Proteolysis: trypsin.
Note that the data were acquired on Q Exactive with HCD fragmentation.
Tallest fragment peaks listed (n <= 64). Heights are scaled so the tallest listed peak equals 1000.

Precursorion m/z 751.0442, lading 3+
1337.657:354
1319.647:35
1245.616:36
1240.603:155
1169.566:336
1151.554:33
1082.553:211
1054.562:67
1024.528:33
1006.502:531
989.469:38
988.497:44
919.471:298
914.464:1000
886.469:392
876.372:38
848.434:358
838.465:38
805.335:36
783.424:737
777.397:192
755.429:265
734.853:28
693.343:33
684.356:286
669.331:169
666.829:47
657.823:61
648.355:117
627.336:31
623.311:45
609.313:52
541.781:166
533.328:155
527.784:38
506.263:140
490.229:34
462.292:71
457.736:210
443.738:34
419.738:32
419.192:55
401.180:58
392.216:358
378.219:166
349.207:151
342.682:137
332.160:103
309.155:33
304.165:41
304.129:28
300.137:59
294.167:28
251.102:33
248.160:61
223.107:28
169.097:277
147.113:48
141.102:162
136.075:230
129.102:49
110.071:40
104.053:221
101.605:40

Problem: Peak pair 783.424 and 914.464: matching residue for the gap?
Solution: The gap equals 131.040 and corresponds to methionine (M), which has a residue mass of 131.040.

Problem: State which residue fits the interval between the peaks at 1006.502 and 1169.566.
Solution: The gap equals 163.064 and corresponds to tyrosine (Y), which has a residue mass of 163.063.

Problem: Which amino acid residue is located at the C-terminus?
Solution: Lysine, K.

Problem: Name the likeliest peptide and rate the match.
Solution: HRGYLGVMPAYSAAEDALTTK (99%)

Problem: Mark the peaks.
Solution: 147.11: y1, 248.16: y2, 349.21: y3, 462.29: y4, 533.33: y5, 648.36: y6, 777.40: y7, 848.43: y8, 919.47: y9, 1006.50: y10, 1169.57: y11, 1240.60: y12, 1337.66: y13, 669.33: y13++, 734.85: y14++, 294.17: b2, 627.34: b5, 684.36: b6, 342.68: b6++, 783.42: b7, 392.22: b7++, 914.46: b8, 457.74: b8++, 506.26: b9++, 1082.55: b10, 541.78: b10++, 1245.62: b11, 623.31: b11++, 666.83: b12++, 129.10: y1-H2O, 988.50: y10-H2O, 989.47: y10-NH3, 1151.55: y11-H2O, 1319.65: y13-H2O, 657.82: b12-H2O++, 693.34: b13-H2O++, 755.43: a7, 886.47: a8, 1054.56: a10, 141.10: internal-PA-CO, 169.10: internal-PA, 223.11: internal-YS-CO, 251.10: internal-YS, 300.14: internal-MPA, 332.16: internal-PAY, 419.19: internal-PAYS, 490.23: internal-PAYSA, 104.05: Imm-M, 110.07: Imm-H, 136.08: Imm-Y

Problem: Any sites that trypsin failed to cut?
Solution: Count: 1. Location: after R2.

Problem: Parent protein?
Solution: Ketimine reductase mu-crystallin (CRYM, Q14894), residues 55 to 75.

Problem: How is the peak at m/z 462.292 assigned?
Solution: That peak, m/z 462.292, is y4: the last 4 residues (LTTK), charge 1+.